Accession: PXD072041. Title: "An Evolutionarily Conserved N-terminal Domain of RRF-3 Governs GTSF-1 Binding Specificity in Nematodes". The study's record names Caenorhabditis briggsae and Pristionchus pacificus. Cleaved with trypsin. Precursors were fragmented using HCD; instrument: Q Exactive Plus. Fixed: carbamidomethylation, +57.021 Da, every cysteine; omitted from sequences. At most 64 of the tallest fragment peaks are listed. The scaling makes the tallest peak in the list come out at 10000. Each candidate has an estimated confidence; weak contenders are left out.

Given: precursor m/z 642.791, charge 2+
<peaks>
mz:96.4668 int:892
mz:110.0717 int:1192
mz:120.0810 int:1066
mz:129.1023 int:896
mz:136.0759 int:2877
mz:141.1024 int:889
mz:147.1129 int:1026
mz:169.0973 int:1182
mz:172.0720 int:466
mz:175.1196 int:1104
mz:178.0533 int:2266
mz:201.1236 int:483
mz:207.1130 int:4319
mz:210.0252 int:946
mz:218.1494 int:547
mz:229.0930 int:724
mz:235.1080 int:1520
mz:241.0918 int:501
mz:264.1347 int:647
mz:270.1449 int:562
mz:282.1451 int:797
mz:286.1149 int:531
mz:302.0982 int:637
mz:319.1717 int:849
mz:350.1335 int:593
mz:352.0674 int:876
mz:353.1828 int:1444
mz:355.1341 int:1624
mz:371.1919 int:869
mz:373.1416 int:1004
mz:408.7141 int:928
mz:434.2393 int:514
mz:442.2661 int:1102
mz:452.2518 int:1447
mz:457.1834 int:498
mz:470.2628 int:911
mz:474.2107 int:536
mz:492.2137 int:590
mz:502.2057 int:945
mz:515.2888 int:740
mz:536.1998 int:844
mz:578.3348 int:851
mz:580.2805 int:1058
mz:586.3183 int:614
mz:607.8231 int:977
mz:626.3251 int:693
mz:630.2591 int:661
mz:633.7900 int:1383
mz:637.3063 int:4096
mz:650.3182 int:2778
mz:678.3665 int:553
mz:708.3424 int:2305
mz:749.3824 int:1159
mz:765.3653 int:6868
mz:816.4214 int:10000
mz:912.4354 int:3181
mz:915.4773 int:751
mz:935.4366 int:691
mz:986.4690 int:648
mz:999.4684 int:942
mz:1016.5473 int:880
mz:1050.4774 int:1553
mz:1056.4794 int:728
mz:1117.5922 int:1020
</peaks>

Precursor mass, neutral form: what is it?
1283.567 Da, calculated as (m/z − 1.00728) × 2.

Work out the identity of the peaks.
129.1023 y1-H2O | 136.0759 Y immonium | 147.1129 y1 | 201.1236 y2-NH3 | 207.1130 a2 | 218.1494 y2 | 235.1080 b2 | 302.0982 internal-DDA | 350.1335 b3 | 536.1998 b5 | 586.3183 y6-CH4SO | 633.7900 p-H2O 2+ | 650.3182 y6 | 749.3824 y7 | 1050.4774 y10

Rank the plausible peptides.
AYDDAVGEVM[Oxidation]AK
Reliability: very strong, 99%
Probable second peptide in the scan: APTTVPTSNELR, 2+, precursor 643.34. Ions: 169.0973 b2 | 175.1196 y1 | 270.1449 b3 | 371.1919 b4 | 470.2628 b5 | 816.4214 y7 | 1117.5922 y10